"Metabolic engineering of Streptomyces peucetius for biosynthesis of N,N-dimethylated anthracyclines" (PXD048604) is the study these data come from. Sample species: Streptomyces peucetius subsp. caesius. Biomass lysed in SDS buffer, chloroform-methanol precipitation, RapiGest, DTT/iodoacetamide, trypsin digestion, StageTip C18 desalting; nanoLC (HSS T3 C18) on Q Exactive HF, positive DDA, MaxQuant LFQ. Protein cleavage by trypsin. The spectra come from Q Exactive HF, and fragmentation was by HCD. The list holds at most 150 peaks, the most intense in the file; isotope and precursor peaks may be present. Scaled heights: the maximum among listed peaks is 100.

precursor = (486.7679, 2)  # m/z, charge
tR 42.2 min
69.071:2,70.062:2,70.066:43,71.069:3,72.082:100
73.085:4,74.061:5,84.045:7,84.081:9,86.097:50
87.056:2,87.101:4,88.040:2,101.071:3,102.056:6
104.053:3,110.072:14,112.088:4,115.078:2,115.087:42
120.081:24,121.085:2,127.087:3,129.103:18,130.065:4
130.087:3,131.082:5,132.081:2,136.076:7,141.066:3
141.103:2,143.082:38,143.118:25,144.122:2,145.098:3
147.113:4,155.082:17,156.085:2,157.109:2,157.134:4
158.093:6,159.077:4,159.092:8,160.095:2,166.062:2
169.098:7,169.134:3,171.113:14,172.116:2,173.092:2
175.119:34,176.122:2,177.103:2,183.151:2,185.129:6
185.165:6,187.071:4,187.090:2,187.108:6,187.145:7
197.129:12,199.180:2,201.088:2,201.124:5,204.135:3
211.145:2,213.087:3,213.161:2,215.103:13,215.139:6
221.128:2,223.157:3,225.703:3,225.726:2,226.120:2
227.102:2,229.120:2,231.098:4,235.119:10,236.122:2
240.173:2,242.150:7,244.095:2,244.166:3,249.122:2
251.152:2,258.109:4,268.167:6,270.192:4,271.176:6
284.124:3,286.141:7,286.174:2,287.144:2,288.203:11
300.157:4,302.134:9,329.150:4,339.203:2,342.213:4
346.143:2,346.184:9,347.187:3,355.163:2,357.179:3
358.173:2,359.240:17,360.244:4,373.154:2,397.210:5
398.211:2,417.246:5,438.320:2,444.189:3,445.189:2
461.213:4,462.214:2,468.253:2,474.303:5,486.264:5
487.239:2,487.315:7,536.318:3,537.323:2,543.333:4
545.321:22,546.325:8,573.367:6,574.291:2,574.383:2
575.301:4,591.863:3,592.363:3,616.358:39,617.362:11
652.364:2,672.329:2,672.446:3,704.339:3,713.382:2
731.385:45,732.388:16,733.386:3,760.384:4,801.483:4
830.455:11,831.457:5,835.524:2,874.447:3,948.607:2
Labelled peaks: 175.119 (y1 +R); 288.203 (y2 +L); 359.240 (y3 +A); 545.321 (y4 +W); 616.358 (y5 +A); 731.385 (y6 +D); 830.455 (y7 +V); 143.082 (b2 +AA); 242.150 (b3 +V); 357.179 (b4 +D); 157.109 (y1-H2O); 158.093 (y1-NH3); 270.192 (y2-H2O); 271.176 (y2-NH3); 342.213 (y3-NH3); 115.087 (a2); 143.118 (int. AV-CO); 157.134 (int. AL-CO); 159.077 (int. DA-CO); 171.113 (int. AV); 185.129 (int. AL); 187.071 (int. DA); 187.108 (int. VD-CO); 215.103 (int. VD); 286.141 (int. AVD); 373.154 (int. DAW); 444.189 (int. DAWA); 72.082 (V immonium); 86.097 (L/I immonium); 88.040 (D immonium); 112.088 (R-NH3 immonium); 159.092 (W immonium); 73.085 (V immonium isotope); 87.101 (L/I immonium isotope); 144.122 (int. AV-CO isotope); 160.095 (W immonium isotope); 172.116 (int. AV isotope); 176.122 (y1 isotope); 287.144 (int. AVD isotope); 360.244 (y3 isotope); 445.189 (int. DAWA isotope); 546.325 (y4 isotope); 617.362 (y5 isotope); 732.388 (y6 isotope); 733.386 (y6 2nd isotope); 831.457 (y7 isotope)
Call: AAVDAWALR - 0.99
Modifications: none
Chemical formula: C44H69N13O12
Explained intensity: 57%
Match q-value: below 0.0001
Taxon: Streptomyces peucetius
Precursor neutral mass: 971.521 Da
Stretches of unproven order: none